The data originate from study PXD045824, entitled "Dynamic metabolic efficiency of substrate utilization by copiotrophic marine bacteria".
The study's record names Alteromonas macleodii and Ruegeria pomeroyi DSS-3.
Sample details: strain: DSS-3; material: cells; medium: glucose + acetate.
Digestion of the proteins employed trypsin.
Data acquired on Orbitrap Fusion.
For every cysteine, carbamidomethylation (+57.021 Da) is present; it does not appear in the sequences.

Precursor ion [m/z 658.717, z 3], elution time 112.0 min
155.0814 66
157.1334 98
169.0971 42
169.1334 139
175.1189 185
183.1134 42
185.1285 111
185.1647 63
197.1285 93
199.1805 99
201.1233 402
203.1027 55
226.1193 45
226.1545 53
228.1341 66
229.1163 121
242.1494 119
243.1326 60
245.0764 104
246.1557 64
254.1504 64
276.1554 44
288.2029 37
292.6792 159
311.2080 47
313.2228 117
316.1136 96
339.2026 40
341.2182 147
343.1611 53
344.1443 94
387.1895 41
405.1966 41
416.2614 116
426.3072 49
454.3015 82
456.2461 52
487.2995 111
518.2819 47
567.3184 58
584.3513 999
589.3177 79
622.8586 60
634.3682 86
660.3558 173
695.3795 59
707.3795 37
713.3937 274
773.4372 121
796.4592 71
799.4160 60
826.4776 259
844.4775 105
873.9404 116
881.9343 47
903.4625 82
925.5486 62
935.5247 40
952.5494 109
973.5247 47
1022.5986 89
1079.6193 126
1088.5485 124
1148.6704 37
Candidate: LAGVILNDVGPVIEPAGIAR
Assignment confidence: 0.99
Mods: none; Chemical formula: C89H152N24O26; Calculated monoisotopic mass: 1973.1310 Da; Protein match: Hydrolase, alpha/beta fold family (SPOA0436, Q5LKE5); Observed mass: 1973.129 Da; Order not fixed by the main ion series: L1-A2, L6-D8, G17-I18
Fragment annotation: 175.1189: y1; 246.1557: y2; 416.2614: y4; 487.2995: y5; 584.3513: y6; 292.6792: y6++; 713.3937: y7; 826.4776: y8; 925.5486: y9; 1022.5986: y10; 1079.6193: y11; 185.1285: b2; 242.1494: b3; 341.2182: b4; 454.3015: b5; 796.4592: b8; 952.5494: b10; 1148.6704: b12; 695.3795: y7-H2O; 935.5247: b10-NH3; 157.1334: a2; 313.2228: a4; 426.3072: a5; 155.0814: int(GP); 169.0971: int(PA); 169.1334: int(PV-CO); 197.1285: int(PV); 226.1193: int(PAG); 228.1341: int(LN); 243.1326: int(IE); 254.1504: int(VGP); 339.2026: int(PAGI); 343.1611: int(LND); 456.2461: int(ILND)